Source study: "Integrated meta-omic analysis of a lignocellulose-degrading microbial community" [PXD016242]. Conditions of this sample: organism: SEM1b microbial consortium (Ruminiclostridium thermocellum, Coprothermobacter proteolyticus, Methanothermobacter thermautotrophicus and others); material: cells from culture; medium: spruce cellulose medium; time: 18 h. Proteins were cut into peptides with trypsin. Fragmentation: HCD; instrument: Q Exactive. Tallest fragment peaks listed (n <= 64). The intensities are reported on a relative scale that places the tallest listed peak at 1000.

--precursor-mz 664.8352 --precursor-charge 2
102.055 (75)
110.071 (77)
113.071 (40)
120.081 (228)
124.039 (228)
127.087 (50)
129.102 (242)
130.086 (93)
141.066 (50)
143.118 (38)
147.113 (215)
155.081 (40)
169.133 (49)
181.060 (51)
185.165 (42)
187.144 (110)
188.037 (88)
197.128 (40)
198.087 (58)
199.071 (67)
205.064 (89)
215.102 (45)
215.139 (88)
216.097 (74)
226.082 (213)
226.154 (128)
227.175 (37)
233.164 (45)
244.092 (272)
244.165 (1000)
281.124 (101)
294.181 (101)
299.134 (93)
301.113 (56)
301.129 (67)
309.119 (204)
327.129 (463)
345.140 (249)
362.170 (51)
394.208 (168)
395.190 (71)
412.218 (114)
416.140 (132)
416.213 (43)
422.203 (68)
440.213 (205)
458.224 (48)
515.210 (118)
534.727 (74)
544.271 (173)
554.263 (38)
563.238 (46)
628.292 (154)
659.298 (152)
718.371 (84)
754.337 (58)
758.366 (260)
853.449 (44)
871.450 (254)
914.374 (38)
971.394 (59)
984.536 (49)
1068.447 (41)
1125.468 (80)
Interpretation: ENTIIVDGAGDPK (confidence 99%)
Monoisotopic mass: 1327.6620 Da | Error: -4.6 ppm | Intensity explained: 59% | Bond coverage: 9 of 12
Peak identities: 102.06: a1 | 129.10: y1-H2O | 130.09: y1-NH3 | 147.11: y1 | 187.14: internal-TI-CO | 197.13: internal-TI-H2O | 215.10: internal-VD | 215.14: internal-TI | 216.10: a2 | 226.08: b2-H2O | 226.15: y2-H2O | 227.18: internal-II | 244.09: b2 | 244.17: y2 | 301.11: internal-DGAG | 327.13: b3-H2O | 345.14: b3 | 416.21: y4 | 440.21: b4-H2O | 458.22: b4 | 544.27: y6 | 659.30: y7 | 758.37: y8 | 871.45: y9 | 984.54: y10